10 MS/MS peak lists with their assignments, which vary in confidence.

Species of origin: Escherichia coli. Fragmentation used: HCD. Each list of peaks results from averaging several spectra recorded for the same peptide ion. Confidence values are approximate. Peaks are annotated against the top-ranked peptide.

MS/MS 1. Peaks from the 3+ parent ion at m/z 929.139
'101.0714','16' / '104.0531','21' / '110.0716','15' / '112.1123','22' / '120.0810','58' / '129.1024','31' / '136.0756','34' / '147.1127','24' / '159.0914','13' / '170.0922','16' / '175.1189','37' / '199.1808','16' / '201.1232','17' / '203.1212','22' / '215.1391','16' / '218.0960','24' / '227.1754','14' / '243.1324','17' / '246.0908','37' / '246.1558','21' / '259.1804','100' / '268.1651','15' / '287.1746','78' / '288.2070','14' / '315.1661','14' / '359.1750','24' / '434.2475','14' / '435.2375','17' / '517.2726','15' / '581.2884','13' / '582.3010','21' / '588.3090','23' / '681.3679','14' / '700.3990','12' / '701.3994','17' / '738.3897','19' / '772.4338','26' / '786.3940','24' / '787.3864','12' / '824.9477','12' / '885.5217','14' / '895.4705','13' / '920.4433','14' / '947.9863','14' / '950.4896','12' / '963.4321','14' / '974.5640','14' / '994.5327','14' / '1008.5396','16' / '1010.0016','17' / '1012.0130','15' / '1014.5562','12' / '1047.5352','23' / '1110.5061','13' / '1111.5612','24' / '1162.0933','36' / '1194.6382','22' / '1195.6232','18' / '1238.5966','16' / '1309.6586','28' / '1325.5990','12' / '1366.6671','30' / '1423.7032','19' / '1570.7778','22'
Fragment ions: 175.1189 (y1 +R) | 246.1558 (y2 +A) | 517.2726 (y5 +AEA) | 588.3090 (y6 +A) | 701.3994 (y7 +L) | 772.4338 (y8 +A) | 885.5217 (y9 +I) | 1014.5562 (y10 +E) | 315.1661 (b4) | 287.1746 (a4) | 101.0714 (imm. Q) | 104.0531 (imm. M)
Matches:
- SGGLVVNDIAQ[Deamidated]LAGMSEQEIALAAEAAR: 0.45
- SGGLVVNDIAQLAGMSEQ[Deamidated]EIALAAEAAR: 0.25
- SGGLVVN[Deamidated]DIAQLAGMSEQEIALAAEAAR: 0.20

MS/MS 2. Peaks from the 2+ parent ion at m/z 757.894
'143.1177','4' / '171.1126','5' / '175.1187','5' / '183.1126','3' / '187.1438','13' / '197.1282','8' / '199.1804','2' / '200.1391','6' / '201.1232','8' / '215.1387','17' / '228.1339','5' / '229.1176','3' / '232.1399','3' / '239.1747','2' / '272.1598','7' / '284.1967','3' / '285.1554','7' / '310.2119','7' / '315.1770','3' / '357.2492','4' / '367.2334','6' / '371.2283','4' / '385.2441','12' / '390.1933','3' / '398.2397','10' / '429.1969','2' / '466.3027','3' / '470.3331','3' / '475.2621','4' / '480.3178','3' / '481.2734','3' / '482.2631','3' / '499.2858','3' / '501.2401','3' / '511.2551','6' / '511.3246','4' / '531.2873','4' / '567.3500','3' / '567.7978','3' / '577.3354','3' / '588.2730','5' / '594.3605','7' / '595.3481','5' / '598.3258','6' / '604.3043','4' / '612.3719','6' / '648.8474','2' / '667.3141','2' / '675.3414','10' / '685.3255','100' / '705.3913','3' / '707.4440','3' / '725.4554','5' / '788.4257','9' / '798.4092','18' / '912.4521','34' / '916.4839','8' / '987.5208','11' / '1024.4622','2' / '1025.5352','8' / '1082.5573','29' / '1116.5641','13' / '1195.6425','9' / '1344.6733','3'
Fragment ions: 175.1187 (y1 +R) | 475.2621 (y4 +AQT) | 604.3043 (y5 +E) | 675.3414 (y6 +A) | 788.4257 (y7 +L) | 916.4839 (y8 +Q) | 987.5208 (y9 +A) | 1116.5641 (y10 +E) | 1344.6733 (y12 +N[Deamidated]L) | 171.1126 (b2 +VA) | 143.1177 (a2)
Matches:
- VAN[Deamidated]LEAQLAEAQTR: 0.98
Stretches of unproven order: V1-A2, N3-L4, A11-T13

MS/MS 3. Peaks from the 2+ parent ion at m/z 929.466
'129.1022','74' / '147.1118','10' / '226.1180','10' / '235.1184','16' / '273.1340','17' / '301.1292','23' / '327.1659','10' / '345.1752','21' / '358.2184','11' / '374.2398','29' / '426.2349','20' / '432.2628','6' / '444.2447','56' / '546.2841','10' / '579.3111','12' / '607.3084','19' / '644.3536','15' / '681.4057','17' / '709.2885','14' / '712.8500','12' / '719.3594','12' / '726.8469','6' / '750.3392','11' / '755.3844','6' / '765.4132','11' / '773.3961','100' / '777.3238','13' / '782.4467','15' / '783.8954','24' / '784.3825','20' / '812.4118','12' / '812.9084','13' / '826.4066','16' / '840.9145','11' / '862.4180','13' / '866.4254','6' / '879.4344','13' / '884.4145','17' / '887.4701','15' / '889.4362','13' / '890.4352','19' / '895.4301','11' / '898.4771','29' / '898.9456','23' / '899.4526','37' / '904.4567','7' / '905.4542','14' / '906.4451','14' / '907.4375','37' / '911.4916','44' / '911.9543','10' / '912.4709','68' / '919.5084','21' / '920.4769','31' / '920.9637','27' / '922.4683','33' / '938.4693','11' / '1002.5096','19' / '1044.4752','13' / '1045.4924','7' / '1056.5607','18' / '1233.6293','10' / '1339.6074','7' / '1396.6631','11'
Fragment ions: 147.1118 (y1 +K) | 374.2398 (y4 +GGI) | 345.1752 (b3 +TDK) | 444.2447 (b4 +V) | 607.3084 (b5 +Y) | 907.4375 (b7 +YH) | 1044.4752 (b8 +H) | 1339.6074 (b11 +TGH) | 129.1022 (y1-H2O) | 1233.6293 (y11-H2O) | 1396.6631 (y12-H2O) | 812.4118 (y14-H2O++) | 812.9084 (y14-NH3++) | 327.1659 (b3-H2O) | 426.2349 (b4-H2O) | 889.4362 (b7-H2O) | 579.3111 (a5) | 879.4344 (a7) | 920.4769 (precursor-H2O++) | 920.9637 (precursor-NH3++) | 1045.4924 (b8 isotope)
Matches:
- TDKVYYHHTGHI[Dioxidation]GGIK: 0.99
Stretches of unproven order: T1-K3, Y6-H7, T9-H11, G13-I15

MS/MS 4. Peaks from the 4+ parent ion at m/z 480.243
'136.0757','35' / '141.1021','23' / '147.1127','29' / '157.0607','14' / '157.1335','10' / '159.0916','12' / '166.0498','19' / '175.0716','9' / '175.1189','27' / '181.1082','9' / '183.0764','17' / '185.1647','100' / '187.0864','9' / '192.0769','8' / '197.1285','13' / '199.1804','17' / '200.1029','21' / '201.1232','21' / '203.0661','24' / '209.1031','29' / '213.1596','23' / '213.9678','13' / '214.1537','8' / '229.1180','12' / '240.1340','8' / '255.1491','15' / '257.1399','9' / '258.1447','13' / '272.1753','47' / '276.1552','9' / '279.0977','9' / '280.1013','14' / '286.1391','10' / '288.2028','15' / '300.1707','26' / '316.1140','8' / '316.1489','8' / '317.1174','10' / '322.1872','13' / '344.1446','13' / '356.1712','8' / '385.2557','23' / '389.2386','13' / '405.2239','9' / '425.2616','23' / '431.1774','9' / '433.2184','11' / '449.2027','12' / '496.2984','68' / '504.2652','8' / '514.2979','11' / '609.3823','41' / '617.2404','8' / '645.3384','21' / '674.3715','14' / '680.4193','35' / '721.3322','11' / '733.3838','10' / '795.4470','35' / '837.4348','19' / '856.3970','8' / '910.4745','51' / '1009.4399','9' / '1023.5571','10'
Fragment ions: 147.1127 (y1 +K) | 276.1552 (y2 +E) | 389.2386 (y3 +L) | 504.2652 (y4 +D) | 674.3715 (y5 +K[Acetyl]) | 837.4348 (y6 +Y) | 200.1029 (b2 +AQ) | 258.1447 (y2-H2O) | 183.0764 (b2-NH3) | 136.0757 (imm. Y)
Matches:
- AQIAHFFEHYK[Acetyl]DLEK: 0.90
Stretches of unproven order: A1-Q2, I3-H9

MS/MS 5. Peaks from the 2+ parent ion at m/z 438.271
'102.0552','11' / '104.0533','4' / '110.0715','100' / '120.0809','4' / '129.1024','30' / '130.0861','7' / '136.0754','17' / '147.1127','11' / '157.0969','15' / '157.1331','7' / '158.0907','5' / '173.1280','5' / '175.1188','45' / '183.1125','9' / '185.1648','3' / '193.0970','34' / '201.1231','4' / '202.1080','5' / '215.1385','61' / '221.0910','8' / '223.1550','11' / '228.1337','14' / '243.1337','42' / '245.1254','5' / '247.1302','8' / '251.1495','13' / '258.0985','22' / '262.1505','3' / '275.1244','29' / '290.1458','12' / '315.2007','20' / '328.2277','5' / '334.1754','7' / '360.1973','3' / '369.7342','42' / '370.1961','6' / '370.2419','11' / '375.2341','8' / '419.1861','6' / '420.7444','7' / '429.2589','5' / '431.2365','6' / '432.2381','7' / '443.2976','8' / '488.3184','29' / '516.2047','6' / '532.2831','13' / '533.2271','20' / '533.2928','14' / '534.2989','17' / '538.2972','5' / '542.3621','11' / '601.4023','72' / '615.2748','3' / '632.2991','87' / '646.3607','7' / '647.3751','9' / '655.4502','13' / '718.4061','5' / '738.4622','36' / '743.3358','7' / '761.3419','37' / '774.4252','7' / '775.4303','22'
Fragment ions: 147.1127 (y1 +K) | 315.2007 (y3 +PA) | 443.2976 (y4 +K) | 542.3621 (y5 +V) | 655.4502 (y6 +L) | 328.2277 (y6++) | 221.0910 (b2 +GY) | 334.1754 (b3 +L) | 129.1024 (y1-H2O) | 130.0861 (y1-NH3) | 201.1231 (y2-NH3) | 193.0970 (a2) | 429.2589 (precursor-H2O++) | 136.0754 (imm. Y)
Matches:
- GYLVKPAK: 0.90
Stretches of unproven order: G1-Y2, P6-A7

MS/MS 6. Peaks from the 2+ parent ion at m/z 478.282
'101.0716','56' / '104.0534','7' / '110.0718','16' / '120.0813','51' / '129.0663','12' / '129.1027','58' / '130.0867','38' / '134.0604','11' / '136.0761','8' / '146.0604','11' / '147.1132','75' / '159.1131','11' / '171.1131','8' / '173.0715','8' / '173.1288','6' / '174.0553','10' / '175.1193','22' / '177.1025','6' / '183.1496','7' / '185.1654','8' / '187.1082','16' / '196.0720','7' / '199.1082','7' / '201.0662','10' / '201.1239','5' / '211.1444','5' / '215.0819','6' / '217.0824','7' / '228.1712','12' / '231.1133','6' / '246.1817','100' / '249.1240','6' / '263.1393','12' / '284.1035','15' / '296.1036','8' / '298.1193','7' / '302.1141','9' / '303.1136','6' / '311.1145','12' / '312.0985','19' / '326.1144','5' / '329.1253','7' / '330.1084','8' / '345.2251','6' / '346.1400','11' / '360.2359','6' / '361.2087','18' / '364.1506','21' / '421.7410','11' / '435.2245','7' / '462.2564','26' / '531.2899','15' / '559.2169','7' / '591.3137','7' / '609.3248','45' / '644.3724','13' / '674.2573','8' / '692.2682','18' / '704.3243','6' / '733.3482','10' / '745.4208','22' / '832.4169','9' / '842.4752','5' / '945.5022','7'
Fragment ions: 175.1193 (y1 +R) | 345.2251 (y3 +VA) | 531.2899 (y5 +AD) | 644.3724 (y6 +I) | 745.4208 (y7 +T) | 842.4752 (y8 +P) | 421.7410 (y8++) | 211.1444 (b2 +LP) | 183.1496 (a2)
Matches:
- LPTIADVAR: 0.90
Stretches of unproven order: A5-D6, V7-A8

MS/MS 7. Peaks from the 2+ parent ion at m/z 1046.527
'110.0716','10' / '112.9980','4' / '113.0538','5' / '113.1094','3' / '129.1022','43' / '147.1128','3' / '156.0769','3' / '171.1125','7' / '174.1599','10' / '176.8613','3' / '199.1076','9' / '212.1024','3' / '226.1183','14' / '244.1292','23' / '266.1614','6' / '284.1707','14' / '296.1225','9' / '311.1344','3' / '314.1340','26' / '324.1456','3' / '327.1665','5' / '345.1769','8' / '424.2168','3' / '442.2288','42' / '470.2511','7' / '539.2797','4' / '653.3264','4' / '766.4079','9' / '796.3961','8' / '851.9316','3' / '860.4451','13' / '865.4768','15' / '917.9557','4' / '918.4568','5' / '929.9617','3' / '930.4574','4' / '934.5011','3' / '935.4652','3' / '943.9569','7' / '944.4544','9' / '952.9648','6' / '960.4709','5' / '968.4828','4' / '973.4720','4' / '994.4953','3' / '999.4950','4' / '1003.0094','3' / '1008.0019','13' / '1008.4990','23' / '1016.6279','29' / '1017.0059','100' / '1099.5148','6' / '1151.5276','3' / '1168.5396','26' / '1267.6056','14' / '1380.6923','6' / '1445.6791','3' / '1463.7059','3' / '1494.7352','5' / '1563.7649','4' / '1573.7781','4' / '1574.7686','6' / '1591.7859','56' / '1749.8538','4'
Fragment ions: 147.1128 (y1 +K) | 284.1707 (y2 +H) | 470.2511 (y3 +W) | 199.1076 (b2 +PT) | 314.1340 (b3 +D) | 442.2288 (b4 +K) | 539.2797 (b5 +P) | 653.3264 (b6 +N) | 766.4079 (b7 +L) | 865.4768 (b8 +V) | 973.4720 (b17++) | 129.1022 (y1-H2O) | 266.1614 (y2-H2O) | 296.1225 (b3-H2O) | 424.2168 (b4-H2O) | 171.1125 (a2) | 327.1665 (internal-TDK-H2O) | 345.1769 (internal-TDK) | 110.0716 (imm. H)
Matches:
- PTDKPNLVC[Carbamidomethyl]GPVQICWHK: 0.99
Stretches of unproven order: P1-T2, C9-C15

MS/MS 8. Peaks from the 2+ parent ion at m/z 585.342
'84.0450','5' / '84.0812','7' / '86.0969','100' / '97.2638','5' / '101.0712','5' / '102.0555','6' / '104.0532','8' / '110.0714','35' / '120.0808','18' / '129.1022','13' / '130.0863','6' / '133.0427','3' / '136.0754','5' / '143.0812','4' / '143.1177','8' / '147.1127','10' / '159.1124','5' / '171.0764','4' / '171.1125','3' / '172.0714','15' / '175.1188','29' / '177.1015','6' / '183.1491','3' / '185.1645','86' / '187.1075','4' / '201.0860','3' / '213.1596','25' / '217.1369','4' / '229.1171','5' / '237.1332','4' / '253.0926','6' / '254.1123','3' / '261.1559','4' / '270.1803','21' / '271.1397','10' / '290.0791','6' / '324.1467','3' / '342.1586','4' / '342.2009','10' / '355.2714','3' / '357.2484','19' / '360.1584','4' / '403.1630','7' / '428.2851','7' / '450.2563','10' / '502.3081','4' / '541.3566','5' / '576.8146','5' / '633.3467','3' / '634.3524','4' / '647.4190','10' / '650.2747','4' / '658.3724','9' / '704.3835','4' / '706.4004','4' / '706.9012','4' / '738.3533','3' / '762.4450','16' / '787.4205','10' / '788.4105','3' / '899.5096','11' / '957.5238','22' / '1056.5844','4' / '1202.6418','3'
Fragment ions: 147.1127 (y1 +K) | 357.2484 (y3 +PL) | 428.2851 (y4 +A) | 658.3724 (y6 +TE) | 787.4205 (y7 +Q[Deamidated]) | 957.5238 (y9 +GL) | 1056.5844 (y10 +V) | 213.1596 (b2 +IV) | 270.1803 (b3 +G) | 129.1022 (y1-H2O) | 130.0863 (y1-NH3) | 185.1645 (a2) | 143.1177 (internal-GL-CO) | 171.1125 (internal-GL) | 201.0860 (internal-EA) | 84.0450 (imm. E-H2O) | 84.0812 (imm. K-NH3) | 86.0969 (imm. L/I) | 102.0555 (imm. E) | 788.4105 (y7 isotope)
Matches:
- IVGLQ[Deamidated]TEAPLK: 0.99
Stretches of unproven order: T6-E7, P9-L10

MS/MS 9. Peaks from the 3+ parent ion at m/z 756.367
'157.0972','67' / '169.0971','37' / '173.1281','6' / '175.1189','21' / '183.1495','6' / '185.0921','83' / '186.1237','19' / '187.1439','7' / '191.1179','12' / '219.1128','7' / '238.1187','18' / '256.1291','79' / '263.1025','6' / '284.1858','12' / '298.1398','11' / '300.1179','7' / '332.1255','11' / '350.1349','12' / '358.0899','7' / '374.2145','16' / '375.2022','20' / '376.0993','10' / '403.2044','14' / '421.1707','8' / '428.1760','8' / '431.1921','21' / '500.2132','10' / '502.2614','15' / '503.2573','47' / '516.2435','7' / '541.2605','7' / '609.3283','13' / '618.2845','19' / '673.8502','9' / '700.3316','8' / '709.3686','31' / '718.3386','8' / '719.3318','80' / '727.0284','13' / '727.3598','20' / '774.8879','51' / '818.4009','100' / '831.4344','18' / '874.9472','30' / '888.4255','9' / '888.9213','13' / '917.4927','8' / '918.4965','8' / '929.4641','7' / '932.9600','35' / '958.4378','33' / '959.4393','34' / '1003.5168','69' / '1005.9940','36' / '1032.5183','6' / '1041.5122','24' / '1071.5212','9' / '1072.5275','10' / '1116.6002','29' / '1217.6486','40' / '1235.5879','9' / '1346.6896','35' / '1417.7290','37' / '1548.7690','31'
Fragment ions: 175.1189 (y1 +R) | 374.2145 (y3 +AQ) | 503.2573 (y4 +E) | 618.2845 (y5 +D) | 719.3318 (y6 +T) | 818.4009 (y7 +V) | 932.9600 (y16++) | 727.3598 (y19+++ +PAF) | 185.0921 (b2 +SP) | 256.1291 (b3 +A) | 718.3386 (b7) | 1548.7690 (b14) | 774.8879 (b14++) | 238.1187 (b3-H2O) | 500.2132 (b5-H2O) | 700.3316 (b7-H2O) | 157.0972 (a2) | 169.0971 (internal-PA) | 191.1179 (internal-AF-CO) | 219.1128 (internal-AF) | 263.1025 (internal-FD) | 332.1255 (internal-MAE) | 350.1349 (internal-FDS) | 403.2044 (internal-SIMA) | 421.1707 (internal-AFDS) | 431.1921 (internal-PAFD)
Matches:
- SPAFDSIMAETLK[Carboxymethyl]VTDEAQR: 0.99
Stretches of unproven order: D5-I7, M8-K13, A18-Q19

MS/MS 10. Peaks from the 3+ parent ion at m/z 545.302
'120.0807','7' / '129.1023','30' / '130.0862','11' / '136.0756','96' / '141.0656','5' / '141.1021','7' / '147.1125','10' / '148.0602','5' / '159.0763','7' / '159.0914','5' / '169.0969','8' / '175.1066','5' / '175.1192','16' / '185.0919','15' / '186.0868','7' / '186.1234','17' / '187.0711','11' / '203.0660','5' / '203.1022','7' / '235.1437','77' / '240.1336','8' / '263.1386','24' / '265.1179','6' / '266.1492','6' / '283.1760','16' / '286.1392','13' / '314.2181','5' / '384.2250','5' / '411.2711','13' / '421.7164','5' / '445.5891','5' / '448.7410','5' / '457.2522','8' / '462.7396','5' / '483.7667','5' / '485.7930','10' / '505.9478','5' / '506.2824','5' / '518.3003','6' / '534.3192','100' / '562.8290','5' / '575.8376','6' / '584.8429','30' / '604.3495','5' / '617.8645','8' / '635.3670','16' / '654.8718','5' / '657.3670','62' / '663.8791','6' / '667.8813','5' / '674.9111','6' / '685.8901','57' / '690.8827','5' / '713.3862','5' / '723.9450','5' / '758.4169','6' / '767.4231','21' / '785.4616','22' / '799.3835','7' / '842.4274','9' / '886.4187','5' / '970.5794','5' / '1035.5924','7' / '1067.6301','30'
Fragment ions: 175.1192 (y1 +R) | 657.3670 (y6) | 785.4616 (y7 +K) | 263.1386 (b2 +VY) | 767.4231 (y7-H2O) | 384.2250 (y7-H2O++) | 235.1437 (a2) | 136.0756 (imm. Y)
Matches:
- VYTTTPK[Carboxymethyl]KPNSALR: 0.90
Stretches of unproven order: V1-Y2, T3-K7, P9-L13